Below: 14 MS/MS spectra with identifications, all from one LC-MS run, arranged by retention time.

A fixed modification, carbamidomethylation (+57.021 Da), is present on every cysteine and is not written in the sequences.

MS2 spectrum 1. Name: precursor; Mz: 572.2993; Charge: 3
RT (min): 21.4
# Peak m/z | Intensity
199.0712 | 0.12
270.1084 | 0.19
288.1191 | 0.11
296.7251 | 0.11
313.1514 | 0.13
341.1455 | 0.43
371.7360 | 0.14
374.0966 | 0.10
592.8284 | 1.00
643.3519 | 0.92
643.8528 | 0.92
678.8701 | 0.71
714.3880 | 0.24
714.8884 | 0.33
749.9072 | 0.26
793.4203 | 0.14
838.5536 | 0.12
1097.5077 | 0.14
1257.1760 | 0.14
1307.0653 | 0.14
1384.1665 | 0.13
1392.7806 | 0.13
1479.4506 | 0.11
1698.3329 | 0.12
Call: ESAAATGAAAGDVKPSRR
Confidence: fairly high, 90%
Mods: none | Protein's organism: Chaetomium thermophilum | Order taken from the database: G7-D12, V13-R18
Peaks accounted for:
ion	m/z
y6^2	371.7360
y12^2	592.8284
y13^2 +T	643.3519
y14^2 +A	678.8701
y15^2 +A	714.3880
y16^2 +A	749.9072
y17^2 +S	793.4203
b3 +ESA	288.1191
b2-18	199.0712
b3-18	270.1084
b4-18	341.1455
y13^2 iso1	643.8528
y15^2 iso1	714.8884

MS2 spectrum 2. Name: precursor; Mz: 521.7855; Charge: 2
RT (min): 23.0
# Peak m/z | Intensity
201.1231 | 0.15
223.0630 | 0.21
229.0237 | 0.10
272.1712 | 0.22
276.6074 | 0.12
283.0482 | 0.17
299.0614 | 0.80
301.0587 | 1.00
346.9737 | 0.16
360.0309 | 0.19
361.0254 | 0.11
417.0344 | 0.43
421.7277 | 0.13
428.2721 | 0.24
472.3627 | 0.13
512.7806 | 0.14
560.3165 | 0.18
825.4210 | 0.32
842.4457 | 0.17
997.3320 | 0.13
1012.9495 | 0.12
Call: SIGEVERPR
Confidence: fairly high, 90%
Mods: none | Protein's organism: Chaetomium thermophilum | Order taken from the database: S1-I2, G3-E6, P8-R9
Peaks accounted for:
ion	m/z
y2 +PR	272.1712
y3 +R	428.2721
y7	842.4457
y7^2	421.7277
b2 +SI	201.1231
y7-17	825.4210
parent-18^2	512.7806

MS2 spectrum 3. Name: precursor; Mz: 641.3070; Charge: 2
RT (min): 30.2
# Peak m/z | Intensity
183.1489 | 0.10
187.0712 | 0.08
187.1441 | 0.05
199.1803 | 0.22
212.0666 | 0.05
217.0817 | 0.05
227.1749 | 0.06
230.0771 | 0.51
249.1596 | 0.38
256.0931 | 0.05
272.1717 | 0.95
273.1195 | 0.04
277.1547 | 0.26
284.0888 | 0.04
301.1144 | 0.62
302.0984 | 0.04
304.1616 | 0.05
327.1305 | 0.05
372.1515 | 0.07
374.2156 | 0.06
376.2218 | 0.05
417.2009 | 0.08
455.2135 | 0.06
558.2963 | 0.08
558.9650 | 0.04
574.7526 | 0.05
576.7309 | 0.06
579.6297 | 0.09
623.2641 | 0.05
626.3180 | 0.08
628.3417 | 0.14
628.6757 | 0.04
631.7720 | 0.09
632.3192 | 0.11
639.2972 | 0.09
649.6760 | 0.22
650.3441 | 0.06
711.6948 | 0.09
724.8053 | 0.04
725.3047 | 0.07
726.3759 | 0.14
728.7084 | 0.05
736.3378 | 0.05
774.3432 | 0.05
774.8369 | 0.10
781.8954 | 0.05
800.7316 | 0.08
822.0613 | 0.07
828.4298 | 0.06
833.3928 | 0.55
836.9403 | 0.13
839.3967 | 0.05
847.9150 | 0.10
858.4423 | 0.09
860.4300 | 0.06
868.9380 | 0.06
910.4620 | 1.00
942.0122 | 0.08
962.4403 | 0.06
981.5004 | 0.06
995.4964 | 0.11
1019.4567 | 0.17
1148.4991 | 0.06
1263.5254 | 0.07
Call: DNAAPSPLEDPR
Confidence: fairly high, 90%
Mods: none | Protein's organism: Chaetomium thermophilum | Order taken from the database: D1-N2, P5-S6, P7-D10, P11-R12
Peaks accounted for:
ion	m/z
y2 +PR	272.1717
y6	726.3759
y8 +PS	910.4620
y9 +A	981.5004
b2 +DN	230.0771
b3 +A	301.1144
b4 +A	372.1515
b2-18	212.0666
b3-17	284.0888
a3	273.1195
int(PLED)	455.2135
int(PSPLED)	639.2972

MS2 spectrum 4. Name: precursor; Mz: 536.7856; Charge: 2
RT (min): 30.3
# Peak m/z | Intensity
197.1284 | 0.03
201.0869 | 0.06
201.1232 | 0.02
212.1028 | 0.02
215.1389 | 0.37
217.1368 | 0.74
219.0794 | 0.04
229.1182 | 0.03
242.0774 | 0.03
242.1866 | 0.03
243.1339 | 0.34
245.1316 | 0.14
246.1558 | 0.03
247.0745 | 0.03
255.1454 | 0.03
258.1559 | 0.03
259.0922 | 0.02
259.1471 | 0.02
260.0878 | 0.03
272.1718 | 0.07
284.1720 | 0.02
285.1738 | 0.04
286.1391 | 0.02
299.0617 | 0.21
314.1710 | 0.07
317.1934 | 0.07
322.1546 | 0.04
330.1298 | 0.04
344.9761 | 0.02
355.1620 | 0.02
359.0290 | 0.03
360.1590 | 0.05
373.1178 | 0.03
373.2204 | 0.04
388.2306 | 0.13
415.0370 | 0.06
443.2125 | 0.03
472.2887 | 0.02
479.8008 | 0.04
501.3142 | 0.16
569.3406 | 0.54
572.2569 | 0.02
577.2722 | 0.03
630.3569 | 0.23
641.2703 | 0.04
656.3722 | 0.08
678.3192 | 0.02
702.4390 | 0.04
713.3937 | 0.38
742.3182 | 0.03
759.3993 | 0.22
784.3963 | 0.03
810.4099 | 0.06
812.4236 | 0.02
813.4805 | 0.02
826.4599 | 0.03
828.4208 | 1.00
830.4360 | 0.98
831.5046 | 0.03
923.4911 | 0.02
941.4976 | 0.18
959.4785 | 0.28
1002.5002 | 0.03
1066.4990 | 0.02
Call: IEAEELAAAR
Confidence: high, 99%
Mods: none | Protein's organism: Chaetomium thermophilum | Order taken from the database: A9-R10
Peaks accounted for:
ion	m/z
y2 +AR	246.1558
y3 +A	317.1934
y4 +A	388.2306
y5 +L	501.3142
y6 +E	630.3569
y7 +E	759.3993
y8 +A	830.4360
y9 +E	959.4785
b2 +IE	243.1339
b3 +A	314.1710
b4 +E	443.2125
b5 +E	572.2569
y8-18	812.4236
a2	215.1389
int(EAE)	330.1298
Probably co-isolated: MLDGSPVTPR (2+, m/z 536.78): b2 245.1316, y2 272.1718, b3 360.1590, y3 373.2204, y4 472.2887, y5 569.3406, y6 656.3722, y7 713.3937, y8 828.4208

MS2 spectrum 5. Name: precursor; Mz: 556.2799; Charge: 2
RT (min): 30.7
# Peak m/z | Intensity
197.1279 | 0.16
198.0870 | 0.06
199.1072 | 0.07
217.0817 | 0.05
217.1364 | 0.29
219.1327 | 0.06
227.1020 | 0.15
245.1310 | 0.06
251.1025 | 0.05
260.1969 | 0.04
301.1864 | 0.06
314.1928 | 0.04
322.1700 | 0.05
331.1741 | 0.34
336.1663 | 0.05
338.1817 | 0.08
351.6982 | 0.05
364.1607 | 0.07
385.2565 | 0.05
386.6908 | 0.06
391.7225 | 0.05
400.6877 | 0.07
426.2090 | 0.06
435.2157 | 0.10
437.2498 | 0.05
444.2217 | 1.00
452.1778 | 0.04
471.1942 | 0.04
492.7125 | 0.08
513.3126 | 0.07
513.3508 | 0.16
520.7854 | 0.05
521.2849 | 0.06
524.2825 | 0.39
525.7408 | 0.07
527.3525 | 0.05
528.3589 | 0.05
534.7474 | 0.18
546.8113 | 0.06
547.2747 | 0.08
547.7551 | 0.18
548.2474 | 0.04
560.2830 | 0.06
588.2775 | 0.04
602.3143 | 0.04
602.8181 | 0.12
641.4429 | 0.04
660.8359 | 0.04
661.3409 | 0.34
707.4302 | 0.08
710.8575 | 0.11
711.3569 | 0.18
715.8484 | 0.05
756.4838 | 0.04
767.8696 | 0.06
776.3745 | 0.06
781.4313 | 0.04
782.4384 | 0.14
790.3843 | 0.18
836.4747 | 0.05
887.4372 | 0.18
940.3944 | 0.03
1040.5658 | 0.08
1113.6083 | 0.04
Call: [Gln->pyro-Glu]-QIPEHSVYR
Confidence: high, 99%
Mods: cyclisation to pyroglutamate on the N-terminus | Protein's organism: Chaetomium thermophilum | Order taken from the database: Q1-I2, Y8-R9
Peaks accounted for:
ion	m/z
y2 +YR	338.1817
y3 +V	437.2498
y4 +S	524.2825
y5 +H	661.3409
y5^2	331.1741
y6 +E	790.3843
y7 +P	887.4372
y7^2	444.2217
b5	588.2775
y6-18^2	386.6908
y7-18^2	435.2157
a2	197.1279
a5	560.2830
parent-18^2	547.2747
int(PE-28)	199.1072
int(PE)	227.1020
int(PEH)	364.1607
Probably co-isolated: IMTDYGFEGHPLRK (3+, m/z 555.28): b2 245.1310, y4 513.3508, y6 707.4302, y7 836.4747, y9 1040.5658

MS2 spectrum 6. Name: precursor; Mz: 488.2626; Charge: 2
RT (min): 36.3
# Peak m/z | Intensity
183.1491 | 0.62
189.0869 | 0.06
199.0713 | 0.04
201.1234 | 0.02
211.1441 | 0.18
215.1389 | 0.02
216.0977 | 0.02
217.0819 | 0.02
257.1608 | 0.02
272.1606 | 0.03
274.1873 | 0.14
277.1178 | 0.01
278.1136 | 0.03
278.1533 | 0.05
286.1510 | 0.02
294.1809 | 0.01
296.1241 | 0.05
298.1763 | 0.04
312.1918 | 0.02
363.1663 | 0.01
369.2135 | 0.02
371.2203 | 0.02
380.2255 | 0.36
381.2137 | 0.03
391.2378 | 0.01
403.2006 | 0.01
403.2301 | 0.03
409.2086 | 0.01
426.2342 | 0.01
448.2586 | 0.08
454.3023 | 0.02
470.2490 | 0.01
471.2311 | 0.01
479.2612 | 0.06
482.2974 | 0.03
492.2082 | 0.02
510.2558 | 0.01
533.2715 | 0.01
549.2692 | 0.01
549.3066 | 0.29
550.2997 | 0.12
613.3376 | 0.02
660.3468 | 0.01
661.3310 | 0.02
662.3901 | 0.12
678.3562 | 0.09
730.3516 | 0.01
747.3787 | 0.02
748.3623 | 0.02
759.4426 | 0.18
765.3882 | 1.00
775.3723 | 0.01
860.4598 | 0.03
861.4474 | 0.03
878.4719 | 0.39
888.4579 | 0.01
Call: ESPITGLMK
Confidence: high, 99%
Mods: none | Protein's organism: Chaetomium thermophilum | Order taken from the database: E1-S2, M8-K9
Peaks accounted for:
ion	m/z
y2 +MK	278.1533
y3 +L	391.2378
y4 +G	448.2586
y5 +T	549.3066
y6 +I	662.3901
y7 +P	759.4426
y7^2	380.2255
b2 +ES	217.0819
y7-18^2	371.2203
b2-18	199.0713
b3-18	296.1241
b4-18	409.2086
b5-18	510.2558
a2	189.0869
parent-18^2	479.2612
int(ITG)	272.1606
int(PIT-18)	294.1809
int(SPI)	298.1763
int(PIT)	312.1918
int(PITG)	369.2135
int(TGLM)	403.2006
int(PITGL)	482.2974
int(PITGLM)	613.3376

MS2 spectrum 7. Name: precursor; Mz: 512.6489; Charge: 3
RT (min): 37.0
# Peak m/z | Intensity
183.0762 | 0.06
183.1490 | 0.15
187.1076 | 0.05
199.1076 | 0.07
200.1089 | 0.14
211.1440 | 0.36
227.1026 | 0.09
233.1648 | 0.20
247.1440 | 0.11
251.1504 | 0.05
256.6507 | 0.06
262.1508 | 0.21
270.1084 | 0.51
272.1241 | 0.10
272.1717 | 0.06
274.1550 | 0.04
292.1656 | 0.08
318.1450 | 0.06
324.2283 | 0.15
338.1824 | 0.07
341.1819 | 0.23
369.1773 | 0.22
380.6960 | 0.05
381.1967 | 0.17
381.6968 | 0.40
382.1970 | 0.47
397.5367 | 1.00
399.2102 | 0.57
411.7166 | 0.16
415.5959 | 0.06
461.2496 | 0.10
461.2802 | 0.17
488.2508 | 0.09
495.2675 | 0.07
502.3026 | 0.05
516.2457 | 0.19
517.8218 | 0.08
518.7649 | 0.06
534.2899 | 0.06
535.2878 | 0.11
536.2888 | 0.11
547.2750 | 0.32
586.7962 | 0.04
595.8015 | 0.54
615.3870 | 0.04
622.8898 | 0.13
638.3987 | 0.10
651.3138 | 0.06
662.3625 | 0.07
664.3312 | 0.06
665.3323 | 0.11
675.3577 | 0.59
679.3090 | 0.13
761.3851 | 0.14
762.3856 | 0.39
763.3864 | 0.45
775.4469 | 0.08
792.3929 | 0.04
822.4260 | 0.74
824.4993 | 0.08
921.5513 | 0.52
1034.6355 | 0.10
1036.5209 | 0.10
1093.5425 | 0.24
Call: KYPLLPSVHQLIK
Confidence: fairly high, 90%
Mods: none | Protein's organism: Chaetomium thermophilum | Order taken from the database: K1-Y2, P3-L4, S7-V8, H9-K13
Peaks accounted for:
ion	m/z
y5	638.3987
y7 +SV	824.4993
y8 +P	921.5513
y8^2	461.2802
y9 +L	1034.6355
y9^2	517.8218
y11^2 +PL	622.8898
y11^3	415.5959
b2 +KY	292.1656
b4 +PL	502.3026
b5 +L	615.3870
b2-18	274.1550

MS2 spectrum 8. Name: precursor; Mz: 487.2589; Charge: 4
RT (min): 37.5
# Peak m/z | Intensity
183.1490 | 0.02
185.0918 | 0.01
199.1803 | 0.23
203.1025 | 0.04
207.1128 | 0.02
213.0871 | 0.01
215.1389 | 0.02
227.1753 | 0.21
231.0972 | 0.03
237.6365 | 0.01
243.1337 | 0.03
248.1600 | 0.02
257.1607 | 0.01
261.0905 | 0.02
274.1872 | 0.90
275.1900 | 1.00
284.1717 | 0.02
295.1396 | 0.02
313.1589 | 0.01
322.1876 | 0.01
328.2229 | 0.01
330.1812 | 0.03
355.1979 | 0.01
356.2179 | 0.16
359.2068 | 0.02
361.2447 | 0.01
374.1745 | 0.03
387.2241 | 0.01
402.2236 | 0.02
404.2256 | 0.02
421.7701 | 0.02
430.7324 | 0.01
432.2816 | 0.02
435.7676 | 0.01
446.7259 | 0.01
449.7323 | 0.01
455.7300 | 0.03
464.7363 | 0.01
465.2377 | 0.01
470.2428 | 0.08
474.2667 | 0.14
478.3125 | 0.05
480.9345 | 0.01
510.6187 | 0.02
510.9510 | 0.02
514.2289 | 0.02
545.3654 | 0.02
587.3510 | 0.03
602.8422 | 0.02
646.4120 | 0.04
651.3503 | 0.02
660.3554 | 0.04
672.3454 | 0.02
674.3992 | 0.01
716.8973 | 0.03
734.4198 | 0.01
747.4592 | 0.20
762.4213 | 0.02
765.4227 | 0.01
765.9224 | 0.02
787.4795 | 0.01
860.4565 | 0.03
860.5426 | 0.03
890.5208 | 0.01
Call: TEWPLDGGSIKLDLHHK
Confidence: fairly high, 90%
Mods: none | Protein's organism: Chaetomium thermophilum | Order taken from the database: T1-E2, G7-I10, L12-H15, H16-K17
Peaks accounted for:
ion	m/z
y2 +HK	284.1717
y6	762.4213
y7 +K	890.5208
y11^2	602.8422
y12^2 +D	660.3554
y13^2 +L	716.8973
y14^2 +P	765.4227
y14^3	510.6187
b2 +TE	231.0972
b4 +WP	514.2289
y12-18^2	651.3503
b2-18	213.0871
a2	203.1025
y14^3 iso1	510.9510
y14^2 iso1	765.9224
Probably co-isolated: LLTTIAITK (2+, m/z 487.32): b2 227.1753, y2 248.1600, b3 328.2229, y3 361.2447, y4 432.2816, y5 545.3654, y6 646.4120, y7 747.4592, y8 860.5426

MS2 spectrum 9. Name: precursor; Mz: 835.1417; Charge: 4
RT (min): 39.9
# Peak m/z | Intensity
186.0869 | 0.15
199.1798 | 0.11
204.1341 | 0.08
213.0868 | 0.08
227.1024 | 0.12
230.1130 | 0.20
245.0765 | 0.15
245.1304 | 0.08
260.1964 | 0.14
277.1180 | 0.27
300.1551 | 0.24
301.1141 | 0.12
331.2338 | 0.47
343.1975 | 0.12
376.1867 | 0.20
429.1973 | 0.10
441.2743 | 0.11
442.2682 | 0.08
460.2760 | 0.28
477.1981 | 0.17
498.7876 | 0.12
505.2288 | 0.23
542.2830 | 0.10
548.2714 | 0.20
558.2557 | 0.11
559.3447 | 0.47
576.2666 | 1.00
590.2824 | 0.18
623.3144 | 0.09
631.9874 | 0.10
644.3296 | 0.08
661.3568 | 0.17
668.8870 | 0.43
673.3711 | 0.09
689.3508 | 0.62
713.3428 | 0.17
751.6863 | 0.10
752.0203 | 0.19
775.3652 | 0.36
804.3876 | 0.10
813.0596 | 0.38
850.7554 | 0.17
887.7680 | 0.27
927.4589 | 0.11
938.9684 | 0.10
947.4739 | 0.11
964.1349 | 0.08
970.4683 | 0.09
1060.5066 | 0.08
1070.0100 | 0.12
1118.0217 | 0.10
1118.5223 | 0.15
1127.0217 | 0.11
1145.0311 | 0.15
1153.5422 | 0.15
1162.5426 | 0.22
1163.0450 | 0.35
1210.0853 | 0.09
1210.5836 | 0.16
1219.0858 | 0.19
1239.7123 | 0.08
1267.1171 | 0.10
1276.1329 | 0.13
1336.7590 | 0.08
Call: ANDEETQLLADEDYDVYELDDRSRPIPR
Confidence: fairly high, 90%
Mods: none | Protein's organism: Chaetomium thermophilum | Order taken from the database: A1-N2, E4-Q7, E12-D13, Y14-D20, R22-R28
Peaks accounted for:
ion	m/z
y7^2	441.2743
y8^2 +D	498.7876
y15^2	947.4739
y15^3	631.9874
y17^3 +ED	713.3428
y18^2 +D	1127.0217
y18^3	751.6863
y19^2 +A	1162.5426
y19^3	775.3652
y20^2 +L	1219.0858
y20^3	813.0596
y21^3 +L	850.7554
b2 +AN	186.0869
b3 +D	301.1141
y15-17^2	938.9684
y17-18^2	1060.5066
y18-18^2	1118.0217
y19-18^2	1153.5422
y20-18^2	1210.0853
y21-17^2	1267.1171
int(LAD)	300.1551
int(TQL)	343.1975
int(LADE)	429.1973
y18^3 iso1	752.0203
y18-18^2 iso1	1118.5223
y19^2 iso1	1163.0450
y20-18^2 iso1	1210.5836

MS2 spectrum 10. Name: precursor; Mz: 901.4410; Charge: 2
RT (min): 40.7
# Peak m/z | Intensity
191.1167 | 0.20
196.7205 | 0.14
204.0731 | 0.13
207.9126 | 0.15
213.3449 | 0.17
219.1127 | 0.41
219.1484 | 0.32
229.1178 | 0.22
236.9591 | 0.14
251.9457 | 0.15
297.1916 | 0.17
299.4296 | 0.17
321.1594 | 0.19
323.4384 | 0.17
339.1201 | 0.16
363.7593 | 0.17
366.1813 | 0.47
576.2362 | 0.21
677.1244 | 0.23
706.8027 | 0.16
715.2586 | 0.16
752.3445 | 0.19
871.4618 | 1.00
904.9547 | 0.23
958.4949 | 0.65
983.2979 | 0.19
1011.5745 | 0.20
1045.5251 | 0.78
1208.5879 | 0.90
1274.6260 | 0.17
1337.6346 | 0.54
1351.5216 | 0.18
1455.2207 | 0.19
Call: FAFVEYSSPAEASAAVR
Confidence: fairly high, 90%
Mods: none | Protein's organism: Chaetomium thermophilum | Order taken from the database: F1-A2, P9-R17
Peaks accounted for:
ion	m/z
y9	871.4618
y10 +S	958.4949
y11 +S	1045.5251
y12 +Y	1208.5879
y13 +E	1337.6346
b2 +FA	219.1127
b3 +F	366.1813
a2	191.1167
int(VE)	229.1178

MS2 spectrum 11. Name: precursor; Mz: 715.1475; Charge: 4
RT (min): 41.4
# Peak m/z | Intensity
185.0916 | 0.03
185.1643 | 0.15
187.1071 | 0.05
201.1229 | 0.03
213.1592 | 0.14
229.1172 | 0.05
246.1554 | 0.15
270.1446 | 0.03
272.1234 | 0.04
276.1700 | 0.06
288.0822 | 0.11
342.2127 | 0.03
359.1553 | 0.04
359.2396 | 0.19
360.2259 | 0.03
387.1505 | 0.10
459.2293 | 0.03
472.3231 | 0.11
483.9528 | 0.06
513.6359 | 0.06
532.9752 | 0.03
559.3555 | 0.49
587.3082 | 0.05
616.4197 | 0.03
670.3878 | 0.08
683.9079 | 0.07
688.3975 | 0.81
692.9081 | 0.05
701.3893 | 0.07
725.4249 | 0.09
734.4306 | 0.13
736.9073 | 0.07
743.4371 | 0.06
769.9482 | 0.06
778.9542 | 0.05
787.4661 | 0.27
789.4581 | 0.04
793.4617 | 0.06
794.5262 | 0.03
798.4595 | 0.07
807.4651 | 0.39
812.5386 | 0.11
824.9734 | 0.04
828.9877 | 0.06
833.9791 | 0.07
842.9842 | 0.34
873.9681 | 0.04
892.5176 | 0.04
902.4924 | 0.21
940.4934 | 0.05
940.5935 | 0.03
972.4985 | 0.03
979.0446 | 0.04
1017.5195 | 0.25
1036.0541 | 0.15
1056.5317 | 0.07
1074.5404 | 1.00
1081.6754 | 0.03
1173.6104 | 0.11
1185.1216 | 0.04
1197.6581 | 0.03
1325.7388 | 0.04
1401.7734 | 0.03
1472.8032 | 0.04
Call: VLFKKPVPATTTTTAGAVGDDVESILAR
Confidence: high, 99%
Mods: none | Protein's organism: Chaetomium thermophilum | Order taken from the database: V1-L2, P6-V7, P8-T10, A27-R28
Peaks accounted for:
ion	m/z
y2 +AR	246.1554
y3 +L	359.2396
y4 +I	472.3231
y5 +S	559.3555
y6 +E	688.3975
y7 +V	787.4661
y8 +D	902.4924
y9 +D	1017.5195
y10 +G	1074.5404
y11 +V	1173.6104
y11^2	587.3082
b2 +VL	213.1592
b3 +F	360.2259
b5 +KK	616.4197
b7 +PV	812.5386
b10 +PAT	1081.6754
b13^2 +TTT	692.9081
b14^2 +T	743.4371
b15^2 +A	778.9542
b16^2 +G	807.4651
b17^2 +A	842.9842
b18^2 +V	892.5176
b21^2 +GDD	1036.0541
y6-18	670.3878
y10-18	1056.5317
b3-18	342.2127
b7-18	794.5262
b13-18^2	683.9079
b14-18^2	734.4306
b15-18^2	769.9482
b16-18^2	798.4595
b17-18^2	833.9791
b24-17^2	1185.1216
a2	185.1643
int(SI)	201.1229
int(VE)	229.1172
int(PAT)	270.1446
int(VGD)	272.1234
int(FK)	276.1700
int(GDD)	288.0822
int(VGDD)	387.1505

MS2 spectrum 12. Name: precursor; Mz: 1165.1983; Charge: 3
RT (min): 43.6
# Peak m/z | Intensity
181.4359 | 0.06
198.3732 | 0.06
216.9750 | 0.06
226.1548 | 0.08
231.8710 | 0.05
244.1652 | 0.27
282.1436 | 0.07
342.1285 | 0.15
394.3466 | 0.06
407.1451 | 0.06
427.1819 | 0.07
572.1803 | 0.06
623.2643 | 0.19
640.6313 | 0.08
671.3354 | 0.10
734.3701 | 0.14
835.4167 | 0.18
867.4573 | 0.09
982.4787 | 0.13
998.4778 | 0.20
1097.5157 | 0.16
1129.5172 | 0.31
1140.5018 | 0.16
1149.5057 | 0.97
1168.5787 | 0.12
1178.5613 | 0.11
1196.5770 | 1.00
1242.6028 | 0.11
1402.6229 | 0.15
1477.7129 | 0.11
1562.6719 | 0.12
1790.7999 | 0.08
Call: KLGEENPVDDVPPSPEDLCCIMYTSGSTGTPK
Confidence: fairly high, 90%
Mods: only the fixed ones | Protein's organism: Chaetomium thermophilum | Order taken from the database: K1-N6, P7-V8, P12-S14, P15-L18, S25-T30, P31-K32
Peaks accounted for:
ion	m/z
y2 +PK	244.1652
y8	734.3701
y9 +T	835.4167
y10 +Y	998.4778
y11 +M	1129.5172
y12 +I	1242.6028
y13 +C	1402.6229
y14 +C	1562.6719
y21^2	1149.5057
b6	671.3354
b8 +PV	867.4573
b9 +D	982.4787
b10 +D	1097.5157
b11 +V	1196.5770
b14 +PPS	1477.7129
y2-18	226.1548
y21-18^2	1140.5018
b11-18	1178.5613
a11	1168.5787
int(PPS)	282.1436
int(PED)	342.1285
int(PVDD)	427.1819
int(PPSPED)	623.2643

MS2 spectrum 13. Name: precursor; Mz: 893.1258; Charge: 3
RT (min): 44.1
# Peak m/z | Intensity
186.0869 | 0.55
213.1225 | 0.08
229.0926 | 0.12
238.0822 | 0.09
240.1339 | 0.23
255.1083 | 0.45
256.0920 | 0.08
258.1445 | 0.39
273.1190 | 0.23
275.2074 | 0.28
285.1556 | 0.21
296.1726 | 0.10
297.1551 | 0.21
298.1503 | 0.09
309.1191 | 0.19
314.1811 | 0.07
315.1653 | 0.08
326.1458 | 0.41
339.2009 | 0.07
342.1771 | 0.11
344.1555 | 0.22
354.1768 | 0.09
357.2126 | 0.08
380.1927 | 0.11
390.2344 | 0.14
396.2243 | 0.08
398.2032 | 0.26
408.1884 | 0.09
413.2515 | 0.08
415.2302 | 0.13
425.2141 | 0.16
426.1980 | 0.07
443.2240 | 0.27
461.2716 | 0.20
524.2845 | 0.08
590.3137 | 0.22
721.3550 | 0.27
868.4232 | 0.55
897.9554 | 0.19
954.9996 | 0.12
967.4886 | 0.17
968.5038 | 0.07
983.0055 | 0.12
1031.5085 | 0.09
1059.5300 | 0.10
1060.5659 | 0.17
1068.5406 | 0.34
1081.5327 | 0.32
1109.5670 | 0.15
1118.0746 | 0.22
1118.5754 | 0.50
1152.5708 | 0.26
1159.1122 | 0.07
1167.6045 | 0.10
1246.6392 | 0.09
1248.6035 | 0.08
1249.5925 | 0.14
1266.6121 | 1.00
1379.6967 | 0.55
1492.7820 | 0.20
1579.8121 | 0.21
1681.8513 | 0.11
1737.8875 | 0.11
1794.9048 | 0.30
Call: GQSAVVGNGLGGTSLINANVFMEADKK
Confidence: high, 99%
Mods: none | Protein's organism: Chaetomium thermophilum | Order taken from the database: G1-Q2, G7-N8, G9-L10, G12-T13
Peaks accounted for:
ion	m/z
y2 +KK	275.2074
y3 +D	390.2344
y4 +A	461.2716
y5 +E	590.3137
y6 +M	721.3550
y7 +F	868.4232
y8 +V	967.4886
y9 +N	1081.5327
y10 +A	1152.5708
y11 +N	1266.6121
y12 +I	1379.6967
y13 +L	1492.7820
y14 +S	1579.8121
y16 +GT	1737.8875
y17 +G	1794.9048
y17^2	897.9554
y19^2 +GL	983.0055
y21^2 +GN	1068.5406
y22^2 +V	1118.0746
y23^2 +V	1167.6045
y25^2 +SA	1246.6392
b2 +GQ	186.0869
b3 +S	273.1190
b4 +A	344.1555
b5 +V	443.2240
y11-18	1248.6035
y11-17	1249.5925
y20-17^2	1031.5085
y21-18^2	1059.5300
y22-17^2	1109.5670
b3-18	255.1083
b3-17	256.0920
b4-18	326.1458
b5-18	425.2141
b5-17	426.1980
b6-18	524.2845
a5	415.2302
int(GNG)	229.0926
int(SAV-18)	240.1339
int(SAV)	258.1445
int(NGL)	285.1556
int(ADK)	315.1653
int(GNGL)	342.1771
int(SAVV)	357.2126
y22^2 iso1	1118.5754

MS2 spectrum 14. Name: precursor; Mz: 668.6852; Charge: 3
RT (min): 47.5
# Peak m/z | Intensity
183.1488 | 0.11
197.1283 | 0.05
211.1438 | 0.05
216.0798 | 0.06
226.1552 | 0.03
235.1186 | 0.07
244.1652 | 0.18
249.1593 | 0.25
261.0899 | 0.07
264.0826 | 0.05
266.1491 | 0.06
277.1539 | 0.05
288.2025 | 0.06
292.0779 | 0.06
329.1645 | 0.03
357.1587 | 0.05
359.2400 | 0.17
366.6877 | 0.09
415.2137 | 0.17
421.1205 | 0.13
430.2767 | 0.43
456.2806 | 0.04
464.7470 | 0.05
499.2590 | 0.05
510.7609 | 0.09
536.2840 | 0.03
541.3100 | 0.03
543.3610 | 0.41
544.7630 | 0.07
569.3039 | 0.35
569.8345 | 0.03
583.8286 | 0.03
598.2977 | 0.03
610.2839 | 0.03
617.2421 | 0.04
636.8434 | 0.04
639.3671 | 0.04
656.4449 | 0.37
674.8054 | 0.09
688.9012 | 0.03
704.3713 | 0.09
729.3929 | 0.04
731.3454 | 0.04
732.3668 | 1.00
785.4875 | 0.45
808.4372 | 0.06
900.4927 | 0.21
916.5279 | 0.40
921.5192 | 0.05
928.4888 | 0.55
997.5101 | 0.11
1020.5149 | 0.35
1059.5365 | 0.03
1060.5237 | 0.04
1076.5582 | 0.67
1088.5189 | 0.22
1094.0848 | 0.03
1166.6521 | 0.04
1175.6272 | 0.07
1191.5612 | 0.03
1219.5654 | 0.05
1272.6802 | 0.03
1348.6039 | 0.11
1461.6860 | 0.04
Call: RPSVEYPVCMELLAAIR
Confidence: high, 99%
Mods: only the fixed ones | Protein's organism: Chaetomium thermophilum | Order taken from the database: R1-E5, I16-R17
Peaks accounted for:
ion	m/z
y2 +IR	288.2025
y3 +A	359.2400
y4 +A	430.2767
y5 +L	543.3610
y6 +L	656.4449
y7 +E	785.4875
y8 +M	916.5279
y9 +C	1076.5582
y10 +V	1175.6272
y11 +P	1272.6802
y11^2	636.8434
b5	569.3039
b6 +Y	732.3668
b6^2	366.6877
b7^2 +P	415.2137
b8 +V	928.4888
b8^2	464.7470
b9 +C	1088.5189
b9^2	544.7630
b10 +M	1219.5654
b10^2	610.2839
b11 +E	1348.6039
b11^2	674.8054
b12 +L	1461.6860
b12^2	731.3454
y9-17	1059.5365
a5	541.3100
a6	704.3713
a8	900.4927
a9	1060.5237
a10	1191.5612
int(PV)	197.1283
int(ME)	261.0899
int(CM-28)	264.0826
int(CM)	292.0779
int(PVC)	357.1587
int(CME)	421.1205
int(PVCME)	617.2421

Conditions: Source species: Thermochaetoides thermophila. Conditions of this sample: material: purified mitochondrial complex I. Proteolysis: trypsin. Peptides were fragmented with HCD and the spectra were recorded on Orbitrap Fusion Lumos.